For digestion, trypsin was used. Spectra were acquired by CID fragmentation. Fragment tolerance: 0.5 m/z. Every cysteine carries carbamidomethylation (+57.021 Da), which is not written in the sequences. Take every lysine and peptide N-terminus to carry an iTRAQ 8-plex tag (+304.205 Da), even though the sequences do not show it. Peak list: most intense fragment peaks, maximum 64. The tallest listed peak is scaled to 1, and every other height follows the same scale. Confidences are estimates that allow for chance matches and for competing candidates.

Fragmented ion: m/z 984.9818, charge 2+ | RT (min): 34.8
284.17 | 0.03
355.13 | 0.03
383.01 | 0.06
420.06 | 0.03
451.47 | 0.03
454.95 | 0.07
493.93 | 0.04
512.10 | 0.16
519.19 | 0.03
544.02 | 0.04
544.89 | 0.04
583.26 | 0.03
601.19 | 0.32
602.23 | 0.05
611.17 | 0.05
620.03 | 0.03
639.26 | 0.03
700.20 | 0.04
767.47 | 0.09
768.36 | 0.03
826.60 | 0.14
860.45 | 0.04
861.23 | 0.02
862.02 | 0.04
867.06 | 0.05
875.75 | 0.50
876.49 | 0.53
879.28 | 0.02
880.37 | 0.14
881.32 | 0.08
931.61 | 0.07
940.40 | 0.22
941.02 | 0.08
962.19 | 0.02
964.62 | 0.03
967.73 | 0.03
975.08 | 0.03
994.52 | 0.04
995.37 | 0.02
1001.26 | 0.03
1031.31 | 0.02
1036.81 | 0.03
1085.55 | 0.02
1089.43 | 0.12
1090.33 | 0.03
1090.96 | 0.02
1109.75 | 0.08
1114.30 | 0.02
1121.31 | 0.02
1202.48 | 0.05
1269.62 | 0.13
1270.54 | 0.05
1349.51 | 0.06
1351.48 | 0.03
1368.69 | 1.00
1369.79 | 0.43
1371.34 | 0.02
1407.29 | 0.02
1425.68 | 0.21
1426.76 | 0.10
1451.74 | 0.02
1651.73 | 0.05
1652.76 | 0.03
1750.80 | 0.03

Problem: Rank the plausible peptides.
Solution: DVTFLNDCVGPEVEA
How sure: 0.99

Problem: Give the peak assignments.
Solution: {"601.19": "y6", "700.20": "y7", "860.45": "y8", "1089.43": "y10", "1202.48": "y11", "1349.51": "y12", "519.19": "b2", "767.47": "b4", "880.37": "b5", "994.52": "b6", "1109.75": "b7", "1269.62": "b8", "1368.69": "b9", "1425.68": "b10", "1651.73": "b12", "1750.80": "b13", "583.26": "y6-H2O", "768.36": "b4 iso1", "881.32": "b5 iso1", "995.37": "b6 iso1", "1090.33": "y10 iso1", "1270.54": "b8 iso1", "1369.79": "b9 iso1", "1426.76": "b10 iso1", "1652.76": "b12 iso1"}